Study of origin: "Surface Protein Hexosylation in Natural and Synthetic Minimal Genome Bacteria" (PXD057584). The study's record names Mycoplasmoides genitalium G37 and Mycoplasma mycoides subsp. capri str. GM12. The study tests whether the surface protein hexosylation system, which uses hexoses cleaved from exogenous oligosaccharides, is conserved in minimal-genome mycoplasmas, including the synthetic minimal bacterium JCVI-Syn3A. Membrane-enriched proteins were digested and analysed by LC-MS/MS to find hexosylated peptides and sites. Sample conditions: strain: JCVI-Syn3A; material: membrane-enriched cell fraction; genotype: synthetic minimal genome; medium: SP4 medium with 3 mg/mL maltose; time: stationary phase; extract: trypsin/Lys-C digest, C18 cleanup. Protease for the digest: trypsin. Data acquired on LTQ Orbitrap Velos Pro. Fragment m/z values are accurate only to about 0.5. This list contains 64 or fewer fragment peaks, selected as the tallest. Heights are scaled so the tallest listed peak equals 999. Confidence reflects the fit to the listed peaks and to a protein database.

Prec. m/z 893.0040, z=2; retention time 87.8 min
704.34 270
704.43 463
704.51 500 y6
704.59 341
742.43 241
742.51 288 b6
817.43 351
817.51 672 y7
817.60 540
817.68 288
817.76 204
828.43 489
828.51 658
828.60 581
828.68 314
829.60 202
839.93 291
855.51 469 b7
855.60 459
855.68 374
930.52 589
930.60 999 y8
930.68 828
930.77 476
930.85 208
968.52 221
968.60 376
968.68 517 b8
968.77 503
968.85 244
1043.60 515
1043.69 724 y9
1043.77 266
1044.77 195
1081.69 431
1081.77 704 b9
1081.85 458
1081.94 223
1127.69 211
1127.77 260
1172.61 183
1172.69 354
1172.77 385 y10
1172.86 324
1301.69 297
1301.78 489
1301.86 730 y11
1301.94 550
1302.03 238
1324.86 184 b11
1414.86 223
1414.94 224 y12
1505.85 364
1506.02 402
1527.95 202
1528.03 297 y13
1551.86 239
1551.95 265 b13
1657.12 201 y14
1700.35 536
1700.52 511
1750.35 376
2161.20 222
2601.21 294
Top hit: KELIEEIIINENISK (99%)
Modifications: none | Chemical formula: C79H137N19O27 | Calculated mass: 1783.9931 Da | Precursor mass error: +0.2 ppm | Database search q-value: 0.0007 | From protein: DNA-binding protein HU 1 (hupA, A0AAE2EIR9) | Residues: 4-18 | Observed mass: 1783.993 Da | Residues whose order the peaks leave open: N10-E11, N12-I13, S14-K15